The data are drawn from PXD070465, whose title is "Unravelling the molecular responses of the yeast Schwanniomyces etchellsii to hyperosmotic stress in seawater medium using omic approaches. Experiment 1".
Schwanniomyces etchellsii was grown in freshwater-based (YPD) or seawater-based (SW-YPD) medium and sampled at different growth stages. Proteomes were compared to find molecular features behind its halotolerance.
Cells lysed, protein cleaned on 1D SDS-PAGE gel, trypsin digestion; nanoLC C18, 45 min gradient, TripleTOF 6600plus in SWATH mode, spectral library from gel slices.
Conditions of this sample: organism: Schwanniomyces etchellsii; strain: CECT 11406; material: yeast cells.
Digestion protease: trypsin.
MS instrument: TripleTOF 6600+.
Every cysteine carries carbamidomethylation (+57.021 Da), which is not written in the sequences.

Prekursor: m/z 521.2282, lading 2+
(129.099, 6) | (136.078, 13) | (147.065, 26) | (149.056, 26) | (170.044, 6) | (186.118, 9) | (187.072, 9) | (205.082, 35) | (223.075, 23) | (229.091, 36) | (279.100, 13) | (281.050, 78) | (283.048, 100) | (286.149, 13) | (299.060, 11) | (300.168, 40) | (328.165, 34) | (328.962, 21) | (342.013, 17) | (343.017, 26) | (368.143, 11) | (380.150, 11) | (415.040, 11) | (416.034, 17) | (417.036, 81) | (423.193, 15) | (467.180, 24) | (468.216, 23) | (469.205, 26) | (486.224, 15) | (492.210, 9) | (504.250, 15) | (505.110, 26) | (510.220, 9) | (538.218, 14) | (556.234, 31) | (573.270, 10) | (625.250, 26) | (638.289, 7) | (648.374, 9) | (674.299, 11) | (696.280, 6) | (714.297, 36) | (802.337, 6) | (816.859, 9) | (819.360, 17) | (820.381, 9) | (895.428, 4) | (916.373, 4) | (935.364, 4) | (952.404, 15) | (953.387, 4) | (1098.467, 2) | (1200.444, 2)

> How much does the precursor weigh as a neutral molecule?
With 1.00728 as the proton mass, (m/z − 1.00728) × 2 = 1040.442 Da.

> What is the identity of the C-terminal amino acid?
Alanine (A)

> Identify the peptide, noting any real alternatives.
GGNVSASTYDA (prob. 99%)

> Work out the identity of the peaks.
[(136.078, "immonium Y"), (187.072, "y2-H2O"), (205.082, "y2"), (229.091, "b3"), (300.168, "a4"), (328.165, "b4"), (368.143, "y3"), (467.180, "int. STYD"), (468.216, "b6-H2O"), (469.205, "b6-NH3"), (486.224, "b6"), (538.218, "y5-H2O"), (556.234, "y5"), (573.270, "b7"), (674.299, "b8"), (696.280, "y7-H2O"), (714.297, "y7"), (819.360, "b9-H2O"), (935.364, "b10-NH3"), (952.404, "b10")]